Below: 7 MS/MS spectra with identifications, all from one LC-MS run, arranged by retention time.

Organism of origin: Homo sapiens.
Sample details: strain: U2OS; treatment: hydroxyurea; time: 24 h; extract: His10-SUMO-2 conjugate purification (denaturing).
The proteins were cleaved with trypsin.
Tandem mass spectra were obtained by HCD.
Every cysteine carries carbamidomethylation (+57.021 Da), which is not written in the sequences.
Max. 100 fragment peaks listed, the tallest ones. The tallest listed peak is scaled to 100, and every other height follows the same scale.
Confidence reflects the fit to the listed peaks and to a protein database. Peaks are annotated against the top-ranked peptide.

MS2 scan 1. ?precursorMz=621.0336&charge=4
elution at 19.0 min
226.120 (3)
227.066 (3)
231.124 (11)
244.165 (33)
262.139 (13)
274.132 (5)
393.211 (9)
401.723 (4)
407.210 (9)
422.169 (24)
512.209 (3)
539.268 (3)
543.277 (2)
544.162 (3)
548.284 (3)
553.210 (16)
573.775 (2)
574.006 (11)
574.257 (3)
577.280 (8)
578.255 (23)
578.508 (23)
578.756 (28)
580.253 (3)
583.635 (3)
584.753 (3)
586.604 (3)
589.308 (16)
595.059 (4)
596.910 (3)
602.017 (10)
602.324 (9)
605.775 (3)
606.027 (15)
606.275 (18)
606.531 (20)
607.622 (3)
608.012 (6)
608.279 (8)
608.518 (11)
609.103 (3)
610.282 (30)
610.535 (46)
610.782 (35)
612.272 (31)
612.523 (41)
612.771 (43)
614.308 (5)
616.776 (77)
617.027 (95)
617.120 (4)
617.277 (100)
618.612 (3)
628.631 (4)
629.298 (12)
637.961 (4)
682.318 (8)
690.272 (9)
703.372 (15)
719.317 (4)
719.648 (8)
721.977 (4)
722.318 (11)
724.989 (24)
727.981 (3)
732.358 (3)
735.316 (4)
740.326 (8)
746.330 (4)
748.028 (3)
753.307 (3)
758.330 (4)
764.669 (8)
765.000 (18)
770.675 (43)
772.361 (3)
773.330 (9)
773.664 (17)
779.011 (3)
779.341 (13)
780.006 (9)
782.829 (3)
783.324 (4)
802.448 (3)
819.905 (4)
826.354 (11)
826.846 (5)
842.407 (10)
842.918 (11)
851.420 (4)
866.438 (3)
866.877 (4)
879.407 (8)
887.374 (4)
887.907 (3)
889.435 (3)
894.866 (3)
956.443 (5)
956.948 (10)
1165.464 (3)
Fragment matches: 262.14 = y2; 422.17 = y3; 553.21 = y4; 690.27 = y5; 1165.46 = y9; 782.83 = y12^2; 826.35 = y13^2; 894.87 = y14^2; 596.91 = y14^3; 724.99 = y17^3; 770.68 = y18^3; 578.26 = y18^4; 779.01 = b18^3; 577.28 = b4-NH3; 407.21 = b6-NH3^2; 887.91 = b14-NH3^2; 956.44 = b15-NH3^2; 616.78 = precursor-NH3^4; 544.16 = int(HMCD); 578.51 = y18^4+i; 578.76 = y18^4+2i; 617.03 = precursor-NH3^4+i; 617.28 = precursor-NH3^4+2i; 783.32 = y12^2+i; 956.95 = b15-NH3^2+i
Possible peptides:
1) [+43.0058]-KHERVHSNERPFACHMCDK, 99%
Calculated mass: 2480.1008 Da
Precursor mass error: +1.8 ppm
Organism: Homo sapiens

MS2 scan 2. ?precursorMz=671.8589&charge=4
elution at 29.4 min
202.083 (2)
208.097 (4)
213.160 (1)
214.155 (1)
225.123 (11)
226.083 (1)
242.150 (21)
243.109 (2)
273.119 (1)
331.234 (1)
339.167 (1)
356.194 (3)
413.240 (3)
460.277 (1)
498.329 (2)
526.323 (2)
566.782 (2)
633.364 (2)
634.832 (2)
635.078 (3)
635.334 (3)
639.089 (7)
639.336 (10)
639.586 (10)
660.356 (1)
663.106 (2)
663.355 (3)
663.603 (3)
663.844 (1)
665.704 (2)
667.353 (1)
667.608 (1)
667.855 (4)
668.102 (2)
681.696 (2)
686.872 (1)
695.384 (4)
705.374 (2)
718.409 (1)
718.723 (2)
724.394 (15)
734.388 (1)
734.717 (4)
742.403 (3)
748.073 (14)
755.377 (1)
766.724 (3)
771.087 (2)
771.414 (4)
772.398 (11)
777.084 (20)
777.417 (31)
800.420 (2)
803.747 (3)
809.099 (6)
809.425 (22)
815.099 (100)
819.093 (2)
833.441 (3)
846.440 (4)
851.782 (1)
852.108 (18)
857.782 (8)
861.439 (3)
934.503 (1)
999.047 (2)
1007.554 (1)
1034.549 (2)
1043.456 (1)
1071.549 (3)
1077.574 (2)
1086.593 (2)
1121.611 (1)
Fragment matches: 934.50 = y9; 1071.55 = y10; 771.41 = y14^2; 695.38 = y20^3; 724.39 = y21^3; 1121.61 = y22^2; 748.07 = y22^3; 777.08 = y23^3; 815.10 = y24^3; 857.78 = y25^3; 242.15 = b2; 356.19 = b3; 1077.57 = y21-NH3^2; 225.12 = b2-NH3; 339.17 = b3-NH3; 755.38 = b8-H2O; 214.16 = a2; 667.35 = precursor-H2O^4; 667.61 = precursor-NH3^4; 202.08 = int(NS); 213.16 = int(LV); 243.11 = int(QN); 273.12 = int(NSA); 777.42 = y23^3+i
Possible peptides:
1) LQNSASATALVSRTGRHSERTVSAGK, 90%
Calculated mass: 2683.4114 Da
Precursor mass error: -1.8 ppm
Organism: Homo sapiens

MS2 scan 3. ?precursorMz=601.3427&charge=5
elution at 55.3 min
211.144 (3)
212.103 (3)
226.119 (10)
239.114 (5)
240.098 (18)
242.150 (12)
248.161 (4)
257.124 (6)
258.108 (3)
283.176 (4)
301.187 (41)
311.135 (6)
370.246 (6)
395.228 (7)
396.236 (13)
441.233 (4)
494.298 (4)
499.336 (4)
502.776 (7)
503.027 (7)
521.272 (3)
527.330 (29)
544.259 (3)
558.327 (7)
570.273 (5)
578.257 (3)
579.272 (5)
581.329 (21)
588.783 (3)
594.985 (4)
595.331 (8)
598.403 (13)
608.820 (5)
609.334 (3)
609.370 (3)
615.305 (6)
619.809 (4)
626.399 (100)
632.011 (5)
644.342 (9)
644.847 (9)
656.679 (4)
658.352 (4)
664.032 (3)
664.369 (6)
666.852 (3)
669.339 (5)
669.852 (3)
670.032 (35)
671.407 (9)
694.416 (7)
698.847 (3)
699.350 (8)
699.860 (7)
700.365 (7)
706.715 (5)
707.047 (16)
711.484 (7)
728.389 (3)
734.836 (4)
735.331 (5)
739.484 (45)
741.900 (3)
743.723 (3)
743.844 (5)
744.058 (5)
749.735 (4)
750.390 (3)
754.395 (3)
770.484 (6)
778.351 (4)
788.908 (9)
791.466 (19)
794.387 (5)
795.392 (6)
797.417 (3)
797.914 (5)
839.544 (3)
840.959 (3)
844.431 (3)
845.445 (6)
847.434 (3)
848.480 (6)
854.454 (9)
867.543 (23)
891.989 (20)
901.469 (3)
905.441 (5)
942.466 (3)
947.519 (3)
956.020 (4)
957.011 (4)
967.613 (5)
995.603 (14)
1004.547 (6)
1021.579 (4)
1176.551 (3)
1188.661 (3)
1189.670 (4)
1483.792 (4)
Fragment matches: 301.19 = y3; 558.33 = y6; 671.41 = y7; 770.48 = y8; 848.48 = y17^2; 891.99 = y18^2; 956.02 = y19^2; 1004.55 = y20^2; 670.03 = y20^3; 527.33 = b4; 626.40 = b5; 739.48 = b6; 370.25 = b6^2; 867.54 = b7; 995.60 = b8; 283.18 = y3-H2O; 242.15 = y5-H2O^2; 947.52 = y19-NH3^2; 396.24 = b3-H2O; 609.37 = b5-NH3; 499.34 = a4; 598.40 = a5; 711.48 = a6; 839.54 = a7; 967.61 = a8; 211.14 = int(LP); 212.10 = int(GGP); 226.12 = int(QP); 257.12 = int(QQ)
Possible peptides:
1) [+43.0058]-RITLVLQQPQSGGPQGHRHVVLGSLPGK, 90%
Calculated mass: 3001.6686 Da
Precursor mass error: +2.8 ppm
Organism: Homo sapiens

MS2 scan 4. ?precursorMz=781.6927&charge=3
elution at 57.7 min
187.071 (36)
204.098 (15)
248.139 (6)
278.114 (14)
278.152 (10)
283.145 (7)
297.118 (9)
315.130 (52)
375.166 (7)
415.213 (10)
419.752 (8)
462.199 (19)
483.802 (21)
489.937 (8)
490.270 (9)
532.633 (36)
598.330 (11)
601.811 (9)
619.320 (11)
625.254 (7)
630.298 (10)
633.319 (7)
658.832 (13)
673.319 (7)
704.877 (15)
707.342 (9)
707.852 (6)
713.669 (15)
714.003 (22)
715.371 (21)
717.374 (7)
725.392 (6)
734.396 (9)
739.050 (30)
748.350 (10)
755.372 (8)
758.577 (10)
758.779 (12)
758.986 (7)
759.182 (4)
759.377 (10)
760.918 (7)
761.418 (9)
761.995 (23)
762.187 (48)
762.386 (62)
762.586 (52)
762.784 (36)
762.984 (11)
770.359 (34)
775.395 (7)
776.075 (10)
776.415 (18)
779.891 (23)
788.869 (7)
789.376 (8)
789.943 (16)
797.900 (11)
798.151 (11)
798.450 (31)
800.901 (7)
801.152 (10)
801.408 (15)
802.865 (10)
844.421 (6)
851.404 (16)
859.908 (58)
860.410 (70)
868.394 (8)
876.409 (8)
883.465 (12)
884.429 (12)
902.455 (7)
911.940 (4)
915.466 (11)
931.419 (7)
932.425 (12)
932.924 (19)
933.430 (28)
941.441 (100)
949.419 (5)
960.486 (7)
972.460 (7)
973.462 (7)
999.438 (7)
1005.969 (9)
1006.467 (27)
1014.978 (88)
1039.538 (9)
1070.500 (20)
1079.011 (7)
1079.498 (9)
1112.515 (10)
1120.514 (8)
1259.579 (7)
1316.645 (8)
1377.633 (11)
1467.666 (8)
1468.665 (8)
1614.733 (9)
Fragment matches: 278.15 = y2; 415.21 = y3; 673.32 = y6; 770.36 = y7; 1039.54 = y9; 601.81 = y10^2; 1316.65 = y11; 658.83 = y11^2; 715.37 = y12^2; 779.89 = y13^2; 859.91 = y14^2; 941.44 = y15^2; 1014.98 = y16^2; 1079.01 = y17^2; 187.07 = b2; 315.13 = b3; 462.20 = b4; 625.25 = b5; 851.40 = y14-NH3^2; 932.43 = y15-H2O^2; 932.92 = y15-NH3^2; 1005.97 = y16-H2O^2; 1006.47 = y16-NH3^2; 1070.50 = y17-NH3^2; 297.12 = b3-H2O; 860.41 = y14^2+i; 933.43 = y15-NH3^2+i
Possible peptides:
1) DAQFYCELNYRLPSGNHMK, 99%
Calculated mass: 2342.0572 Da
Precursor mass error: -0.4 ppm
Organism: Homo sapiens

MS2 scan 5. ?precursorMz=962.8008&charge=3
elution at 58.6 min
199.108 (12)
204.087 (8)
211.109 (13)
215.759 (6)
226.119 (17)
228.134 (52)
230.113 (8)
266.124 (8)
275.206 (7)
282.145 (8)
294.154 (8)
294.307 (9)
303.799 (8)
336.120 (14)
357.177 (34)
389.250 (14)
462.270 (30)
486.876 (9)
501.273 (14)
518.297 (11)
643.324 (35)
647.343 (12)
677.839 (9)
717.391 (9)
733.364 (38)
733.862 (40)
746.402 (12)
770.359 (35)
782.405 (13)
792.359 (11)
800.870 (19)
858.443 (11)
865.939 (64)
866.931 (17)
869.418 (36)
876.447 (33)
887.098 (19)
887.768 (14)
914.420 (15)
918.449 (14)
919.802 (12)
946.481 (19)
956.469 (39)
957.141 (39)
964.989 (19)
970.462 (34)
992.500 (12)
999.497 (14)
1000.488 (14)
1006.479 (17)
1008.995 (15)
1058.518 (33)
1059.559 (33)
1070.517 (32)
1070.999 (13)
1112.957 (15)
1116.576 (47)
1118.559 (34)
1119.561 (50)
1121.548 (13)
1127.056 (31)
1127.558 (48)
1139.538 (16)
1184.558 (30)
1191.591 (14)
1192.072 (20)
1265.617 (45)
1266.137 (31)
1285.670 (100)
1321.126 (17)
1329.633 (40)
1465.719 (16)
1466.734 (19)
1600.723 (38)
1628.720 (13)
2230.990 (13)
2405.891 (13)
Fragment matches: 275.21 = y2; 389.25 = y3; 518.30 = y4; 647.34 = y5; 746.40 = y6; 946.48 = y8; 1059.56 = y9; 1285.67 = y11; 643.32 = y11^2; 1009.00 = y17^2; 1058.52 = y18^2; 1127.06 = y19^2; 1191.59 = y20^2; 1329.63 = y22^2; 228.13 = b2; 357.18 = b3; 770.36 = b6; 869.42 = b7; 1600.72 = b13; 800.87 = b13^2; 970.46 = b16^2; 1070.52 = b18^2; 1184.56 = b20^2; 501.27 = y4-NH3; 1000.49 = y17-NH3^2; 1118.56 = y19-NH3^2; 1321.13 = y22-NH3^2; 211.11 = b2-NH3; 792.36 = b13-NH3^2; 956.47 = precursor-H2O^3; 1127.56 = y19^2+i
Possible peptides:
1) VQEFEHVNGRWSMPELAEVEENKK as its M+1 isotope, 90%
Calculated mass: 2884.3814 Da
Organism: Homo sapiens

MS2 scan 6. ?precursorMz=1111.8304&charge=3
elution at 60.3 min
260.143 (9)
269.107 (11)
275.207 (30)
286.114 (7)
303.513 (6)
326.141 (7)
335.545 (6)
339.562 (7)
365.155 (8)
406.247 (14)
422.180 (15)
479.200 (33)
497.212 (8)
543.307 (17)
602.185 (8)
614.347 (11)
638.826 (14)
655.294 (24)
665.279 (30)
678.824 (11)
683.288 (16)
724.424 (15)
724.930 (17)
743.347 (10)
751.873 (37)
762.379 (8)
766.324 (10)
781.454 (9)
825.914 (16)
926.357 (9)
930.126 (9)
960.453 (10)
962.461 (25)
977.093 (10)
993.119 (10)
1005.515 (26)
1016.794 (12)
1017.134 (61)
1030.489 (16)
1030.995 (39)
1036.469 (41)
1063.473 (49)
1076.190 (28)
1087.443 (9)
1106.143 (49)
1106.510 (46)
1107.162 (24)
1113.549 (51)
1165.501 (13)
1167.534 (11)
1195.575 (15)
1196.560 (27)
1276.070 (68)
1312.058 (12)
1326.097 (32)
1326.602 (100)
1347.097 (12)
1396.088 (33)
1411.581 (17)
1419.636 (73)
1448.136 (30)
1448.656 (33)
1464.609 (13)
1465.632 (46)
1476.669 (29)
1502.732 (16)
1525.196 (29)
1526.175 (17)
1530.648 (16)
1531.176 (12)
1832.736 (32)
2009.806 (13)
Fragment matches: 275.21 = y2; 406.25 = y3; 543.31 = y4; 614.35 = y5; 1005.52 = y8; 638.83 = y10^2; 1502.73 = y12; 751.87 = y12^2; 1030.49 = y16^2; 1326.10 = y21^2; 286.11 = b5; 497.21 = b8; 683.29 = b9; 1396.09 = b26^2; 1464.61 = b27^2; 365.16 = b6-H2O; 422.18 = b7-H2O; 479.20 = b8-H2O; 665.28 = b9-H2O; 766.32 = b10-H2O; 926.36 = b11-H2O; 655.29 = a9; 1106.14 = precursor-NH3^3
Possible peptides:
1) GGGGGPGGWTCGLCHSWFPERDEYVAHMKK, 90%
Calculated mass: 3332.4702 Da
Precursor mass error: -0.3 ppm
Organism: Homo sapiens

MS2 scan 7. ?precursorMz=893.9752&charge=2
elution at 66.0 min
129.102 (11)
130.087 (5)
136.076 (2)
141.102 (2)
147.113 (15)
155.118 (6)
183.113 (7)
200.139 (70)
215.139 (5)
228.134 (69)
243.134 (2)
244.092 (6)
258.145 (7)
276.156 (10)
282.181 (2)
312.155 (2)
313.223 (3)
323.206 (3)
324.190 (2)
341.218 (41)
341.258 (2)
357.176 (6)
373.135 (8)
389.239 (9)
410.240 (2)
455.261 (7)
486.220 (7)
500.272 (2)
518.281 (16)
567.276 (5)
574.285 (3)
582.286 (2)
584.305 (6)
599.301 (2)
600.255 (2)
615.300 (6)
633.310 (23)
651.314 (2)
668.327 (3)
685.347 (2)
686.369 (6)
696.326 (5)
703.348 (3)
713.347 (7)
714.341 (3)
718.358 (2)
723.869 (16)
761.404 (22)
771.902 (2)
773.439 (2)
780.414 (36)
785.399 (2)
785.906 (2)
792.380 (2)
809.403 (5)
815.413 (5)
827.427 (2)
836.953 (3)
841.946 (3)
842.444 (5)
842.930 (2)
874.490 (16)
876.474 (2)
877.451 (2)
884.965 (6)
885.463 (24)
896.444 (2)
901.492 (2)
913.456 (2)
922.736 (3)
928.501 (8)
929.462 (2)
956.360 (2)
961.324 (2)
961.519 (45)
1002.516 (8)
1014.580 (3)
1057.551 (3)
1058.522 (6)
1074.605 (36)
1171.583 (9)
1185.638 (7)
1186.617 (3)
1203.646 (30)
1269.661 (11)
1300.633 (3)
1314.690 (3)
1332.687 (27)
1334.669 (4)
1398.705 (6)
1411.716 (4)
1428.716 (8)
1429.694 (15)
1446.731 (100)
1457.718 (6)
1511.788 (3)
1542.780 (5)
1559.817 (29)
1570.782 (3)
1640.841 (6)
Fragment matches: 147.11 = y1; 276.16 = y2; 389.24 = y3; 518.28 = y4; 633.31 = y5; 761.40 = y6; 874.49 = y7; 961.52 = y8; 1074.61 = y9; 1203.65 = y10; 1332.69 = y11; 1446.73 = y12; 723.87 = y12^2; 1559.82 = y13; 780.41 = y13^2; 836.95 = y14^2; 228.13 = b2; 341.22 = b3; 455.26 = b4; 584.31 = b5; 713.35 = b6; 913.46 = b8; 1269.66 = b11; 1398.71 = b12; 1511.79 = b13; 1640.84 = b14; 129.10 = y1-H2O; 130.09 = y1-NH3; 258.15 = y2-H2O; 500.27 = y4-H2O; 615.30 = y5-H2O; 1185.64 = y10-H2O; 1186.62 = y10-NH3; 1428.72 = y12-H2O; 1429.69 = y12-NH3; 1542.78 = y13-NH3; 771.90 = y13-NH3^2; 323.21 = b3-H2O; 324.19 = b3-NH3; 567.28 = b5-NH3; 696.33 = b6-NH3; 809.40 = b7-NH3; 200.14 = a2; 313.22 = a3; 685.35 = a6; 884.97 = precursor-H2O^2; 885.46 = precursor-NH3^2; 215.14 = int(EL-CO); 243.13 = int(EL); 244.09 = int(NE); 357.18 = int(INE); 373.14 = int(NEE); 486.22 = int(INEE)
Possible peptides:
1) NLINEELSLKDELEK, 99%
Calculated mass: 1785.9360 Da
Precursor mass error: -0.1 ppm
Organism: Homo sapiens